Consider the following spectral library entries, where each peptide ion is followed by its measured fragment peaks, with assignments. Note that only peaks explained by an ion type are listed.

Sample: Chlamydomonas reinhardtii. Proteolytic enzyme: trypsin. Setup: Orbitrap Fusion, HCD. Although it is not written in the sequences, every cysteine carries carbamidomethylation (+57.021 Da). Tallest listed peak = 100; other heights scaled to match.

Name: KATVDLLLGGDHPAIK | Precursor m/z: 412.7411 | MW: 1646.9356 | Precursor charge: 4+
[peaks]
110.071 19 (immonium H)
129.102 32 (y(1)-H2O)
130.086 33 (y(1)-NH3)
147.113 29 (y(1))
169.097 14 (internal PA)
173.128 11 (internal TV-CO)
183.113 7 (b(2)-NH3)
201.123 17 (internal TV)
214.647 8 (y(4)^2)
235.119 8 (internal HP)
260.196 20 (y(2))
316.150 8 (internal TVD)
367.136 25 (internal GGDH)
369.200 15 (y(7)^2)
382.244 7 (b(4)-H2O)
388.706 13 (y(8)-H2O^2)
397.711 100 (y(8)^2)
400.256 10 (b(4))
428.286 42 (y(4))
454.253 25 (y(9)^2)
497.272 7 (b(5)-H2O)
515.282 51 (b(5))
565.346 16 (y(5))
600.372 20 (a(6))
610.355 20 (b(6)-H2O)
628.365 67 (b(6))
713.453 7 (a(7))
737.393 7 (y(7))
741.451 22 (b(7))
794.415 63 (y(8))
Confidence: confident

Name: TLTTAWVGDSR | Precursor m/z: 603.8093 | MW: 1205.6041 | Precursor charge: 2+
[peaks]
158.092 1 (y(1)-NH3)
159.092 5 (immonium W)
175.108 4 (internal TT-CO)
175.119 4 (y(1))
185.092 9 (internal TT-H2O)
187.144 100 (a(2))
203.103 3 (internal TT)
215.139 34 (b(2))
258.124 4 (internal AW)
262.151 48 (y(2))
298.176 7 (b(3)-H2O)
316.187 8 (b(3))
359.171 4 (y(3)-H2O)
377.178 3 (y(3))
387.223 2 (internal LTTA)
399.223 8 (b(4)-H2O)
417.173 2 (y(4)-NH3)
434.199 27 (y(4))
460.219 3 (internal TTAW)
470.260 9 (b(5)-H2O)
487.738 2 (y(9)-H2O^2)
488.271 3 (b(5))
496.743 3 (y(9)^2)
516.242 2 (y(5)-NH3)
533.268 34 (y(5))
544.281 2 (y(10)-H2O^2)
594.804 17 (p-H2O^2)
656.339 3 (b(6)-H2O)
719.347 68 (y(6))
790.384 42 (y(7))
891.432 39 (y(8))
974.469 3 (y(9)-H2O)
992.479 89 (y(9))
Confidence: confident

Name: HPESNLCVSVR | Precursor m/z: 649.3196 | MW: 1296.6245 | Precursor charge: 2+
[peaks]
110.071 24 (immonium H)
175.119 7 (y(1))
199.108 8 (internal PE-CO)
227.102 7 (internal PE)
235.119 23 (b(2))
314.134 3 (internal PES)
346.151 13 (b(3)-H2O)
361.219 3 (y(3))
460.287 3 (y(4))
571.784 4 (y(10)-H2O^2)
580.790 38 (y(10)^2)
620.319 8 (y(5))
640.314 100 (p-H2O^2)
733.401 3 (y(6))
847.444 6 (y(7))
934.476 22 (y(8))
1063.520 24 (y(9))
1160.572 26 (y(10))
Confidence: confident

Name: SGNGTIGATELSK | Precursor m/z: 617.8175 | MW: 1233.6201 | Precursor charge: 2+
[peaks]
129.102 6 (y(1)-H2O)
145.061 6 (b(2))
234.144 21 (y(2))
259.104 7 (b(3))
347.228 22 (y(3))
399.162 14 (b(5)-H2O)
400.146 14 (b(5)-NH3)
417.172 9 (b(5))
476.270 7 (y(4))
512.246 11 (b(6)-H2O)
536.785 7 (y(11)-H2O^2)
577.319 16 (y(5))
608.811 26 (p-H2O^2)
648.356 16 (y(6))
705.377 100 (y(7))
818.461 47 (y(8))
919.509 15 (y(9))
976.531 25 (y(10))
Confidence: confident

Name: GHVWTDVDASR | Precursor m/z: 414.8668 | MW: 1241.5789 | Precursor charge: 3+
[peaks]
131.081 4 (internal AS-CO)
141.066 5 (internal AS-H2O)
158.092 9 (y(1)-NH3)
159.076 6 (internal AS)
167.093 6 (a(2))
175.119 44 (y(1))
187.107 8 (internal DV-CO)
195.087 58 (b(2))
215.102 6 (internal DV)
217.082 5 (internal TD)
245.124 13 (y(2)-NH3)
262.150 19 (y(2))
276.145 5 (b(3)-H2O)
294.156 52 (b(3))
333.188 57 (y(3))
430.204 5 (y(4)-H2O)
448.215 100 (y(4))
480.235 11 (b(4))
547.283 23 (y(5))
563.273 8 (b(5)-H2O)
581.283 7 (b(5))
662.309 5 (y(6))
678.298 6 (b(6)-H2O)
696.310 29 (b(6))
Confidence: confident